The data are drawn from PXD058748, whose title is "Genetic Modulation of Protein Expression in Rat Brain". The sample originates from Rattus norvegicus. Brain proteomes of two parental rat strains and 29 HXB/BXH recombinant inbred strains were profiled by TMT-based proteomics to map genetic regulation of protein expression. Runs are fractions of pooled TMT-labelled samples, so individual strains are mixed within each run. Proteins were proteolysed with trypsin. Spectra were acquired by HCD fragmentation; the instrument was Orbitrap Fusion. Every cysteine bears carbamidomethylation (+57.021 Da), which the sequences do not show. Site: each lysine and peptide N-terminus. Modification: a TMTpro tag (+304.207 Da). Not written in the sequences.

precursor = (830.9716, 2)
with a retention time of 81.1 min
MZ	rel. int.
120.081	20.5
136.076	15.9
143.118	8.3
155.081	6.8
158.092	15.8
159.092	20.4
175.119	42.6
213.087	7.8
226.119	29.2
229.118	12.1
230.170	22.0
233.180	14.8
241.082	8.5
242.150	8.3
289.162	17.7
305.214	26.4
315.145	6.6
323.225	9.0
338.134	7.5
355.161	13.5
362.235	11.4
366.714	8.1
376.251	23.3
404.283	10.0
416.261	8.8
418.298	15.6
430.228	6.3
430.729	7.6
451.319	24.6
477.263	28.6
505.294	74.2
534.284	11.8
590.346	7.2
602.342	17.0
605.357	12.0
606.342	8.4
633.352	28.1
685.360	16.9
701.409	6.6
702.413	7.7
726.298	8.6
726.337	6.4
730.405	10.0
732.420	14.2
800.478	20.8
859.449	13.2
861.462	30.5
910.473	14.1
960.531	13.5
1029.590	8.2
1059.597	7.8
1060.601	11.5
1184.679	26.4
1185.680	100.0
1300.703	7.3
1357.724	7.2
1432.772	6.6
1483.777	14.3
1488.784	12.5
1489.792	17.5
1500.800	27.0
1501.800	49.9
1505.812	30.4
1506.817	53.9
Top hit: GDGVVEVVWAGLR
Estimated confidence: 99%
Elemental formula: C69[13C]7H122N18[15N]2O21
Calculated mass: 1659.9269 Da
Intensity explained: 31%
Fragment assignments:
y1-NH3: 158.092
immonium W: 159.092
y1: 175.119
AGL internal: 242.150
intact tag: 305.214
WAG internal: 315.145
b1: 362.235
y4: 416.261
b2: 477.263
b3: 534.284
y5: 602.342
a4: 605.357
b4: 633.352
y6: 701.409
b5: 732.420
y7: 800.478
b6: 861.462
b7: 960.531
b8: 1059.597
y11: 1184.679